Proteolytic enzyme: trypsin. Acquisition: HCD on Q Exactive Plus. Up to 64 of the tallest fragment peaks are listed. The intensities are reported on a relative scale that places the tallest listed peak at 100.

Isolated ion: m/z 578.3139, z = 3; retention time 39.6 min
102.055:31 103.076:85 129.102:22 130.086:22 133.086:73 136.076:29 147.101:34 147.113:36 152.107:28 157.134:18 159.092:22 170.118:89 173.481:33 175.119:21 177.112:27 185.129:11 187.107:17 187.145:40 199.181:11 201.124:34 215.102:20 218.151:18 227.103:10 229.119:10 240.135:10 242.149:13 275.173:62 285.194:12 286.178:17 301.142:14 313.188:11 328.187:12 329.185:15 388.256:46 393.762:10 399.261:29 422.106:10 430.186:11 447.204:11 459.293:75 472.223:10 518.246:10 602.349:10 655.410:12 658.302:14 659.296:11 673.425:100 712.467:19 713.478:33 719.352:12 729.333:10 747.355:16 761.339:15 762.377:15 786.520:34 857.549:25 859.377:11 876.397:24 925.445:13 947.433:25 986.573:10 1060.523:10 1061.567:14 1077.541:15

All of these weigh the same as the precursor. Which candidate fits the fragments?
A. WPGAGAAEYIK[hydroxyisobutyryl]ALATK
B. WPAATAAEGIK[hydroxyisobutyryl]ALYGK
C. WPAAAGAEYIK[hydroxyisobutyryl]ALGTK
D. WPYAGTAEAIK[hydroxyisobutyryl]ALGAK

It is D, WPYAGTAEAIK[hydroxyisobutyryl]ALGAK. Count the b and y ions that match: 1 for A, 1 for B, 1 for C and 16 for D.

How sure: 90%
Annotated peaks: 673.425 -> y6 | 459.293 -> y5 | 275.173 -> y3 | 388.256 -> y4 | 147.113 -> y1 | 786.520 -> y7 | 201.124 -> y2-NH3 | 102.055 -> immonium E | 399.261 -> internal-AIK[hydroxyisobutyryl] | 136.076 -> immonium Y | 857.549 -> y8 | 947.433 -> b9 | 876.397 -> b8 | 129.102 -> y1-H2O | 130.086 -> y1-NH3 | 159.092 -> immonium W | 218.151 -> y2 | 157.134 -> internal-AI-CO | 286.178 -> internal-K[hydroxyisobutyryl]A | 747.355 -> b7 | 658.302 -> b6-H2O | 242.149 -> internal-ALG | 719.352 -> a7 | 185.129 -> internal-AI | 313.188 -> internal-ALGA | 447.204 -> b3 | 729.333 -> b7-H2O | 518.246 -> b4 | 393.762 -> y7++ | 986.573 -> y9 | 1060.523 -> b10